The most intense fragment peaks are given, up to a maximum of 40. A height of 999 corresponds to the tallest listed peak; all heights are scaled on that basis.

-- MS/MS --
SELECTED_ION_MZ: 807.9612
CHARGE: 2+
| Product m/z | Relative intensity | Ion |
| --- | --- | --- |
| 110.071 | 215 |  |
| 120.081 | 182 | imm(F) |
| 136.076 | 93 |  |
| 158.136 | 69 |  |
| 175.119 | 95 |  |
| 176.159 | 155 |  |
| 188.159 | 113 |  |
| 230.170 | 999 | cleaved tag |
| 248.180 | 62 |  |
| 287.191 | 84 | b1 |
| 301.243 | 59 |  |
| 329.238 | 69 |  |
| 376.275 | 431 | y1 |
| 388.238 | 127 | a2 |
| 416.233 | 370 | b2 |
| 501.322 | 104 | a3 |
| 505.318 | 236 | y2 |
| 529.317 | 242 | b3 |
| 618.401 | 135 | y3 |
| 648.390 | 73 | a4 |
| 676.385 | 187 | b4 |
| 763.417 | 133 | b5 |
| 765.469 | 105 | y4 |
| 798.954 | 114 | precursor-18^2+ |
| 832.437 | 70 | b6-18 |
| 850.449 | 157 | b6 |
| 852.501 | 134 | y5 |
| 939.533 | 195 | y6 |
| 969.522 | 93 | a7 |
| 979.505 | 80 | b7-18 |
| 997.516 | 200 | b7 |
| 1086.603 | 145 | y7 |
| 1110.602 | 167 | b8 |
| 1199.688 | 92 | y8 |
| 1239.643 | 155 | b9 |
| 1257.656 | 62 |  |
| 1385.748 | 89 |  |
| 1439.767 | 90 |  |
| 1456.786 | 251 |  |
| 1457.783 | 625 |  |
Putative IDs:
1. [TMT6plex]-GELFSSFIEK[TMT6plex] | 99%
Modified residues: a TMT 6/10/11-plex tag on the N-terminus and a TMT 6/10/11-plex tag on K10; Protein's organism: Nematostella vectensis; Precursor neutral mass: 1613.908 Da

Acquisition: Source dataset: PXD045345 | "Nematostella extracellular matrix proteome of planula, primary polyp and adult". Material from Nematostella vectensis was analysed. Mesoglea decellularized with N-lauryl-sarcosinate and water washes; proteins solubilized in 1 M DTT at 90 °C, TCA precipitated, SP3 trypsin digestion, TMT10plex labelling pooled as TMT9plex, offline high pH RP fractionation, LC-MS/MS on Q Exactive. Conditions of this sample: material: decellularized mesoglea (extracellular matrix). Proteins were subjected to digestion with trypsin. Spectrometer: Q Exactive.